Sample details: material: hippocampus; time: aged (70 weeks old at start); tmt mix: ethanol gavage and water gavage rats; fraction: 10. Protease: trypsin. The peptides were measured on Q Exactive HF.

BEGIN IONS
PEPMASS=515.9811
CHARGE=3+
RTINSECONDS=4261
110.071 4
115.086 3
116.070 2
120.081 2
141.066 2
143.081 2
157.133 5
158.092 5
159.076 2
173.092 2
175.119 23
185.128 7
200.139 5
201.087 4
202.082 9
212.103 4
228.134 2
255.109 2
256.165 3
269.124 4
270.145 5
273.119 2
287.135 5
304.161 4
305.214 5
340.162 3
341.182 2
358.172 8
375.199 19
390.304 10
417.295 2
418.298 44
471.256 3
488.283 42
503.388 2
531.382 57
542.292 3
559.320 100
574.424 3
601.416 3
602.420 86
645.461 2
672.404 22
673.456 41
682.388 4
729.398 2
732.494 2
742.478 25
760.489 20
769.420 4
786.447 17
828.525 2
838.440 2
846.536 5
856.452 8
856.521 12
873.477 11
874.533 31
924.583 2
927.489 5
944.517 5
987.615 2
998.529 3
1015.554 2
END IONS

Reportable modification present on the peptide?
Yes, the peptide bears a TMTpro tag on the N-terminus.

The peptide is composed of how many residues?
The peptide has 12 residues.

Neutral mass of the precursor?
First m/z − 1.00728, then × 3: 1544.921 Da.

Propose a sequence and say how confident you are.
(+304.21)-IIAASNIALAER
Est. probability: 0.99
Alternative assignments: none

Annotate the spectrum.
115.086 internal AA-CO, 141.066 internal AS-H2O, 143.081 internal AA, 157.133 internal IA-CO, 158.092 y1-NH3, 159.076 internal AS, 173.092 internal AE-CO, 175.119 y1, 185.128 internal IA, 200.139 internal NI-CO, 201.087 internal AE, 202.082 internal SN, 228.134 internal NI, 255.109 internal ASN-H2O, 256.165 internal IAA, 273.119 internal ASN, 287.135 y2-NH3, 304.161 y2, 305.214 intact tag, 358.172 y3-NH3, 375.199 y3, 390.304 a1, 418.298 b1, 471.256 y4-NH3, 488.283 y4, 503.388 a2, 531.382 b2, 542.292 y5-NH3, 559.320 y5, 574.424 a3, 602.420 b3, 645.461 a4, 672.404 y6, 673.456 b4, 732.494 a5, 742.478 b5-H2O, 760.489 b5, 769.420 y7-NH3, 786.447 y7, 846.536 a6, 856.452 y8-NH3, 856.521 b6-H2O, 873.477 y8, 874.533 b6, 927.489 y9-NH3, 944.517 y9, 987.615 b7, 998.529 y10-NH3, 1015.554 y10

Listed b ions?
b1, b2, b3, b4, b5, b6 and b7.